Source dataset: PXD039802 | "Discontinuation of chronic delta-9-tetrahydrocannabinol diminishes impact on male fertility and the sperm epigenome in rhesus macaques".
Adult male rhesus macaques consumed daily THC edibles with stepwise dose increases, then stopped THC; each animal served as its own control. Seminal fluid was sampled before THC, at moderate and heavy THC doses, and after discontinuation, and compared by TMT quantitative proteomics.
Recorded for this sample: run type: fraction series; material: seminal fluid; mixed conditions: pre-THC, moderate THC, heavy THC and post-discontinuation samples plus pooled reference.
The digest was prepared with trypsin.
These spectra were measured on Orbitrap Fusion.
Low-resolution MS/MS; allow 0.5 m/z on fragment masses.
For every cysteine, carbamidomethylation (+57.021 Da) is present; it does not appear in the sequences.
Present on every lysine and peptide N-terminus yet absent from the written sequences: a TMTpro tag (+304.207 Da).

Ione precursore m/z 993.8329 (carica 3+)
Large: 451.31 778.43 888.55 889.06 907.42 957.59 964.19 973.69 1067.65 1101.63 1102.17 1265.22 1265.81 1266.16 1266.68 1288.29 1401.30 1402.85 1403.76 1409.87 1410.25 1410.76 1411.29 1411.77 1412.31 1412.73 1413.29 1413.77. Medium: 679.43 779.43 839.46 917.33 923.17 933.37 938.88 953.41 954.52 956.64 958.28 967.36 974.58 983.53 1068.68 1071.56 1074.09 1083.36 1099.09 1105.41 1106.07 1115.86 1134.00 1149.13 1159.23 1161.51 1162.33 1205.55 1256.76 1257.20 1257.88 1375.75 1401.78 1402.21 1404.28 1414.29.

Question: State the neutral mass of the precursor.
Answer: A neutral mass of 2978.477 Da follows from (m/z − 1.00728) × 3.

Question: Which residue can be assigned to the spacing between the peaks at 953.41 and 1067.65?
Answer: The residue mass of asparagine (N) is 114.04, which matches the gap of 114.24.

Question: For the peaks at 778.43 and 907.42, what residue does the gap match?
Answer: A difference of 128.99 is observed; it matches glutamate (E), residue mass 129.04.

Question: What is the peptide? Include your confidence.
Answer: TWADECKFEHNNCLDK [99%]

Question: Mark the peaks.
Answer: 451.31 = y1 | 679.43 = y3 | 839.46 = y4 | 953.41 = y5 | 1067.65 = y6 | 1101.63 = y12 2+ | 1159.23 = y13 2+ | 778.43 = b4 | 907.42 = b5 | 888.55 = b9 2+ | 1265.22 = b15 2+ | 779.43 = b4 isotope | 1068.68 = y6 isotope

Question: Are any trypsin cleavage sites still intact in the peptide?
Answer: The missed-cleavage count is 1, with no cut after K7.

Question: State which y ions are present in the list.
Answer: y1, y3, y4, y5, y6, y12 and y13.

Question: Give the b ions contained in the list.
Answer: b4, b5, b9 and b15.